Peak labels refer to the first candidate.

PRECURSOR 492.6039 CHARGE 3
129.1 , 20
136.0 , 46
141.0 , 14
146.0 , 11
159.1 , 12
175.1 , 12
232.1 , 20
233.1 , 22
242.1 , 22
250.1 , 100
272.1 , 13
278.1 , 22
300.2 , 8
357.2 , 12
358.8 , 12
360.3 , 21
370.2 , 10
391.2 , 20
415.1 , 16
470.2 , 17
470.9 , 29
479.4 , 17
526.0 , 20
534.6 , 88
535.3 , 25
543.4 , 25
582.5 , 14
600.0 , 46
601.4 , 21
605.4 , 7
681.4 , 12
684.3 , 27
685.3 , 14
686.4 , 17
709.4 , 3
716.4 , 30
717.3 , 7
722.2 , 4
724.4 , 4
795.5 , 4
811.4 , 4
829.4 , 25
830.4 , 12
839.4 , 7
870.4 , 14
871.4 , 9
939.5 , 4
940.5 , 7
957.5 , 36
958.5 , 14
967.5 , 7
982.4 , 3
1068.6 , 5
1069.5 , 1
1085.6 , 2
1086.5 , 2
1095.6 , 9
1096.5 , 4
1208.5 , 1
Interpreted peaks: 136.0 imm. Y | 175.1 y1 | 232.1 y2 | 250.1 a2 | 278.1 b2 | 358.8 y6 2+ | 360.3 y3 | 391.2 b3 | 415.1 y7 2+ | 470.2 y8-H2O 2+ | 479.4 y8 2+ | 534.6 y9-H2O 2+ | 543.4 y9 2+ | 600.0 y10 2+ | 601.4 y5 | 681.4 y11 2+ | 716.4 y6 | 717.3 y6 isotope | 811.4 y7-H2O | 829.4 y7 | 830.4 y7 isotope | 939.5 y8-H2O | 940.5 y8-NH3 | 957.5 y8 | 958.5 y8 isotope | 1068.6 y9-NH3 | 1069.5 y9-NH3 isotope | 1085.6 y9
Candidate: NYLQQLDQLKGR - high
Elemental formula: C64H106N20O20
Calculated mass: 1474.7892 Da
Precursor error: +0.4 ppm
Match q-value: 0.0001
Taxon: Mus musculus

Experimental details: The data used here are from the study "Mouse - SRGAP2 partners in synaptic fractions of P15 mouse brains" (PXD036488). The sample was taken from Mus musculus. The sample: strain: Swiss; material: brain synaptic membrane fraction; time: postnatal day 15; extract: co-immunoprecipitation, on-bead tryptic digest. Digestion of the proteins employed trypsin. The instrument was Orbitrap Fusion, and the fragmentation method was HCD. Low-resolution MS/MS; allow 0.5 m/z on fragment masses.